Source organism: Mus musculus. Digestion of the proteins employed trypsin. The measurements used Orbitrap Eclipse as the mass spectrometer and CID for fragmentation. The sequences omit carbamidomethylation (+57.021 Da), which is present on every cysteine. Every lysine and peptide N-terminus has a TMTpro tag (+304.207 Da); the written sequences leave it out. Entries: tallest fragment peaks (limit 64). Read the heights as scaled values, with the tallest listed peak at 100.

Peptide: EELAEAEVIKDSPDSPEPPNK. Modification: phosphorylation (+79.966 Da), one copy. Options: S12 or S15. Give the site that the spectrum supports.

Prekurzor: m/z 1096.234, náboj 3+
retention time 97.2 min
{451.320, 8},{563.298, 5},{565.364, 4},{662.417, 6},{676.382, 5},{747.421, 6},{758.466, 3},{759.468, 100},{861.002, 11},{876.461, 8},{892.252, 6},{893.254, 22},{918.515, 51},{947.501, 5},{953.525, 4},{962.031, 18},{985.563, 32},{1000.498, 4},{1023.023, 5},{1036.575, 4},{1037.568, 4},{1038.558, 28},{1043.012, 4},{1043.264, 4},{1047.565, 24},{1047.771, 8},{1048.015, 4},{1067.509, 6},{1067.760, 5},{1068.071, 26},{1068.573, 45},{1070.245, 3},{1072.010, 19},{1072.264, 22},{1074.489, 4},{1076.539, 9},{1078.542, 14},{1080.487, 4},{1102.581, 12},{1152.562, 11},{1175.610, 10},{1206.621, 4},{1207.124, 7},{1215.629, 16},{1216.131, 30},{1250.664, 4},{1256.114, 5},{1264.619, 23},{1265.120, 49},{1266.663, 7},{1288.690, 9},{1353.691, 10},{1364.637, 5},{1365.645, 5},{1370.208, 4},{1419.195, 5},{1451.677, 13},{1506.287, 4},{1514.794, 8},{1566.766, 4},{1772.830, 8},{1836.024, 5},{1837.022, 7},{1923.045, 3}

Take b12++ at 962.031, b14++ at 1068.071 and y7 at 1152.562: this evidence fits S15 and not S12. The site is S15: EELAEAEVIKDSPDS[Phospho]PEPPNK.

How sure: 99%
Assigned peaks: {"451.320": "y1", "565.364": "y2", "662.417": "y3", "759.468": "y4", "985.563": "y6", "1152.562": "y7", "1364.637": "y9", "1451.677": "y10", "563.298": "b2", "676.382": "b3", "747.421": "b4", "876.461": "b5", "947.501": "b6", "1076.539": "b7", "1175.610": "b8", "1288.690": "b9", "861.002": "b10++", "1836.024": "b11", "918.515": "b11++", "1923.045": "b12", "962.031": "b12++", "1068.071": "b14++", "1264.619": "b17++", "1266.663": "y9-H3PO4", "1353.691": "y10-H3PO4", "953.525": "b12-NH3++", "1102.581": "b15-H3PO4++", "1215.629": "b17-H3PO4++", "1256.114": "b17-NH3++", "1068.573": "b14++ isotope", "1216.131": "b17-H3PO4++ isotope", "1265.120": "b17++ isotope", "1365.645": "y9 isotope", "1837.022": "b11 isotope"}